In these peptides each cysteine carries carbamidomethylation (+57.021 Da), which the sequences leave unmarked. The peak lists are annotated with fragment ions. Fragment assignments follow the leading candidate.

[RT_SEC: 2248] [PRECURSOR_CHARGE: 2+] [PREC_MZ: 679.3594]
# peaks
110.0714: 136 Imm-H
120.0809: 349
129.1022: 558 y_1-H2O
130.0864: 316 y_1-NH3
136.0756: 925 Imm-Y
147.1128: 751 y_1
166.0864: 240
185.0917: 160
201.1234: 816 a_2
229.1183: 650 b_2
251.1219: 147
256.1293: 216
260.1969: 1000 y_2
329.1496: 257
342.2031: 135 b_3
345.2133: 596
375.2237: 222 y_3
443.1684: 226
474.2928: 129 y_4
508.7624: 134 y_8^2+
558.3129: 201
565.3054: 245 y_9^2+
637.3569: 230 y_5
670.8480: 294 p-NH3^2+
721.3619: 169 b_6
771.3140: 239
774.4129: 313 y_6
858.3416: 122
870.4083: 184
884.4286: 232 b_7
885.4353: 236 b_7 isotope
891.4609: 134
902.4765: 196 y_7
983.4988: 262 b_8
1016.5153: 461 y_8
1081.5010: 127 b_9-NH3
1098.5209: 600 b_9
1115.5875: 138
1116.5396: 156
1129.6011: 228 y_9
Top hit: DLLNQHYVDLK
Conf.: very high, 99%
Elemental formula: C61H96N16O19
Error: +0.4 ppm
Backbone bonds with an ion: 9 of 10
Observed mass: 1356.704 Da
Order not shown by the fragments: D1-L2

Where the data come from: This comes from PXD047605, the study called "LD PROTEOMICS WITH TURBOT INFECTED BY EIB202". The sample was taken from Scophthalmus maximus. Recorded for this sample: material: liver lipid droplets; time: 48 hours post-injection; treatment: PBS injection (control). Proteins were cut into peptides with trypsin. How were the spectra acquired? On Q Exactive HF, using HCD.